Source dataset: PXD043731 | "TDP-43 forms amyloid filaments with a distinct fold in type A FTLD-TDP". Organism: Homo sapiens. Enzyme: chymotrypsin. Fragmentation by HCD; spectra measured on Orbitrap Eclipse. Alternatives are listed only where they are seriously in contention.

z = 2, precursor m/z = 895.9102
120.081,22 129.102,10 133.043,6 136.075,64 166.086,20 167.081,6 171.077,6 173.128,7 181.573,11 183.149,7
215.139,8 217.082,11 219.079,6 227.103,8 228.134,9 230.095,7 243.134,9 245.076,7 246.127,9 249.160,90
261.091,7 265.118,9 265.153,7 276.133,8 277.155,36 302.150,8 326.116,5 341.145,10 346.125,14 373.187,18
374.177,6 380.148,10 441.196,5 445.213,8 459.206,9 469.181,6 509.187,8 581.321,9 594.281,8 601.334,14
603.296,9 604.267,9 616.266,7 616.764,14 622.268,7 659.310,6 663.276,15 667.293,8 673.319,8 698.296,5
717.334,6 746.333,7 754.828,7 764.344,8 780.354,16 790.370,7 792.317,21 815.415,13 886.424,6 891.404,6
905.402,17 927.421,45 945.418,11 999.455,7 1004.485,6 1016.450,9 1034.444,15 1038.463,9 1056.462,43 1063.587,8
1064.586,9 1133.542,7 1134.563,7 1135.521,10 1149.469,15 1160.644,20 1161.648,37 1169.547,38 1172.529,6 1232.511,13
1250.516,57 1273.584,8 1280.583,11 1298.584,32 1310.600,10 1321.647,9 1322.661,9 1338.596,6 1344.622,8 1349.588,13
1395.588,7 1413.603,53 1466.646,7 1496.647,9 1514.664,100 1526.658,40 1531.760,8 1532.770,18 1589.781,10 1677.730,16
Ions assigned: 166.086 [y1]; 265.153 [y2]; 780.354 [y6]; 927.421 [y7]; 1056.462 [y8]; 1169.547 [y9]; 1298.584 [y10]; 1413.603 [y11]; 1514.664 [y12]; 1677.730 [y13]; 277.155 [b2]; 622.268 [b5]; 1526.658 [b12]; 1038.463 [y8-H2O]; 1280.583 [y10-H2O]; 1395.588 [y11-H2O]; 698.296 [y11-H2O++]; 1496.647 [y12-H2O]; 604.267 [b5-H2O]; 717.334 [b6-H2O]; 754.828 [b12-H2O++]; 249.160 [a2]; 215.139 [int(EL-CO)]; 217.082 [int(TD)]; 243.134 [int(EL)]; 245.076 [int(DE)]; 265.118 [int(YT)]; 346.125 [int(TDE)]; 380.148 [int(YTD)]; 459.206 [int(TDEL)]; 509.187 [int(YTDE)]; 120.081 [immonium F]; 136.075 [immonium Y]
Match: IYTDELEFREDDVF
Conf.: 99%
Modified residues: none
Error: +0.7 ppm
Intensity explained: 52%
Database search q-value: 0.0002
From protein: Rabankyrin-5 (ANKFY1, Q9P2R3)
Protein positions: 121-134
Observed mass: 1789.806 Da
Residues the ladder does not order: R9-D12